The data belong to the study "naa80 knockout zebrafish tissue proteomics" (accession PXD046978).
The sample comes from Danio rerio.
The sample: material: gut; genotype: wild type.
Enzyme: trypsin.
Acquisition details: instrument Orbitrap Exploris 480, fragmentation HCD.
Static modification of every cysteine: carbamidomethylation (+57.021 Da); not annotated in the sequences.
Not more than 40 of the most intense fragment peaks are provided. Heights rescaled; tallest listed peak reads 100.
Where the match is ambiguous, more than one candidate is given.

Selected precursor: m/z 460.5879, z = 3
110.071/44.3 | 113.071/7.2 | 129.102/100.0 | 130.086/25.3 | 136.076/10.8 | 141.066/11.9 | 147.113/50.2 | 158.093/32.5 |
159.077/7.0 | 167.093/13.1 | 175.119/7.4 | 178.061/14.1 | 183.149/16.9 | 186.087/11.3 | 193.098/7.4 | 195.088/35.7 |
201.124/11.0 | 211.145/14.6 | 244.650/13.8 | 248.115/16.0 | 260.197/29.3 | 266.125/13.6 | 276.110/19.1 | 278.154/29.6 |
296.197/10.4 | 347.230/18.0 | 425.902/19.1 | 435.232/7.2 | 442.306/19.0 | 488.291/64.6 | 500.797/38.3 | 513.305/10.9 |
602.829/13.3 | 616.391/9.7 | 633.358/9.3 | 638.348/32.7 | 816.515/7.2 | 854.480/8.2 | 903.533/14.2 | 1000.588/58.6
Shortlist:
- NAGHPSSLKPIMK [0.99]
Intensity explained: 70%
Bonds covered: 8 of 12
Neutral mass: 1378.742 Da
Cleavage: one end was not made by the enzyme
Marked peaks: y1 +K at 147.113, y2 +M at 278.154, y4 +PI at 488.291, y4(2+) at 244.650, y5 +K at 616.391, y8 +SSL at 903.533, y9 +P at 1000.588, y9(2+) at 500.797, y12(2+) +AGH at 633.358, b2 +NA at 186.087, y1-H2O at 129.102, y1-NH3 at 130.086, a2 at 158.093, int GH-CO at 167.093, int PI-CO at 183.149, int GH at 195.088, int SL at 201.124, int PI at 211.145, int AGH at 266.125, int PSSLK at 513.305, Imm-H at 110.071